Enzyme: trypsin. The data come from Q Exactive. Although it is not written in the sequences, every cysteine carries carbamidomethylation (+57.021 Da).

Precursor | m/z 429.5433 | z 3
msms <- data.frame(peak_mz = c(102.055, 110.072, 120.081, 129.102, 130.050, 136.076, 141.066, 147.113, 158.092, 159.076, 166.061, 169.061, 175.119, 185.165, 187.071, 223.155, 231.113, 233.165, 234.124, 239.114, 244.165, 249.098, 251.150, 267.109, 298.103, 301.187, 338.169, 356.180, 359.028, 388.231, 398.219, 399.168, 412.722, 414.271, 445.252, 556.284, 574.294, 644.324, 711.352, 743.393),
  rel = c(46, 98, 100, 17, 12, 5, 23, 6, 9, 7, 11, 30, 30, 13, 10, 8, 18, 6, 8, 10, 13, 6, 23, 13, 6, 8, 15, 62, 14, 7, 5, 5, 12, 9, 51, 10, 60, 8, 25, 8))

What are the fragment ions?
{"a1": 102.055, "imm. H": 110.072, "imm. F": 120.081, "y1-NH3": 158.092, "a2": 159.076, "b2-H2O": 169.061, "y1": 175.119, "b2": 187.071, "int LH-CO": 223.155, "int HE-CO": 239.114, "int HE-H2O": 249.098, "int LH": 251.150, "int HE": 267.109, "b3-H2O": 298.103, "y7++": 356.180, "y4": 388.231, "int FLH": 398.219, "y8++": 412.722, "y5": 445.252, "y6-H2O": 556.284, "y6": 574.294, "y7": 711.352}

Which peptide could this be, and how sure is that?
EGEFLHEGGGVR
Confidence: 99%

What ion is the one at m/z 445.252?
Ion: y5. m/z: 445.252. Corresponds to the last 5 residues (GGGVR), charge 1+.

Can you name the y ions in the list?
y1, y4, y5, y6, y7 and y8.

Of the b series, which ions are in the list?
b2.

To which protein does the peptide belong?
Fibrinogen alpha chain (FGA, P14452), residues 3 to 14.